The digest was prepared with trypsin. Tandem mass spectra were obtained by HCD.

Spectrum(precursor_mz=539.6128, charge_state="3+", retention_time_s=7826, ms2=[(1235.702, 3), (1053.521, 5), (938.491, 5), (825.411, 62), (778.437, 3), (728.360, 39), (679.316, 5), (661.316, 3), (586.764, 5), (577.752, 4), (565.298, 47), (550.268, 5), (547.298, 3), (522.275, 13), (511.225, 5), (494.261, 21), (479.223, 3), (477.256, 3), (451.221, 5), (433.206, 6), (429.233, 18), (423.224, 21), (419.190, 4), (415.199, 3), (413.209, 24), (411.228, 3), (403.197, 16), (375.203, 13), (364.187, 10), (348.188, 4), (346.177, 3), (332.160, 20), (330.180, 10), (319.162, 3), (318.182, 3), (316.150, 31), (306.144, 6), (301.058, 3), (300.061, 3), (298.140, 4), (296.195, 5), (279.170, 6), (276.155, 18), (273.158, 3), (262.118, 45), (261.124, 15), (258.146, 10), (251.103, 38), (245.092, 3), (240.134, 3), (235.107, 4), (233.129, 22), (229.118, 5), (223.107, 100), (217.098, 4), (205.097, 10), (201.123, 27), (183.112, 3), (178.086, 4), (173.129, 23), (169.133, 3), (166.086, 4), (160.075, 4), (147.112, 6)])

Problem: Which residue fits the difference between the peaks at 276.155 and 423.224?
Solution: Taking the difference yields 147.069, in agreement with phenylalanine (F), residue mass 147.068.

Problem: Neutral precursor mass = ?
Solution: Subtract 1.00728 from the m/z and multiply the result by 3: 1615.817 Da.

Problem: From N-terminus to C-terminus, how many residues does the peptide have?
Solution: A total of 14 residues.

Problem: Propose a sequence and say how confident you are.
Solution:
  SYLSLDLPYAAFEK, probability 99%

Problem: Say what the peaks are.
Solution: 223.107 = a2, 825.411 = y7, 565.298 = y5, 728.360 = y6, 251.103 = b2, 316.150 = internal-SLD, 201.123 = internal-LS, 413.209 = y7++, 173.129 = internal-LS-CO, 233.129 = internal-PY-CO, 494.261 = y4, 423.224 = y3, 332.160 = internal-PYA, 276.155 = y2, 429.233 = internal-LSLD, 403.197 = internal-PYAA, 261.124 = internal-PY, 364.187 = b3, 258.146 = y2-H2O, 433.206 = b4-H2O, 147.112 = y1, 306.144 = internal-YAA, 550.268 = internal-PYAAF, 1053.521 = y9, 451.221 = b4, 229.118 = internal-LD, 938.491 = y8, 298.140 = internal-SLD-H2O, 235.107 = internal-YA, 419.190 = internal-AAFE, 346.177 = b3-H2O, 661.316 = b6-H2O, 183.112 = internal-LS-H2O

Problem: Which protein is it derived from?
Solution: Swiss Army Knife 2H phosphoesterase domain-containing protein (B9G79_08870, A0A1Z3N891, Bdellovibrio bacteriovorus), residues 53 to 66.

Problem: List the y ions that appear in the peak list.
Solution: y1, y2, y3, y4, y5, y6, y7, y8 and y9.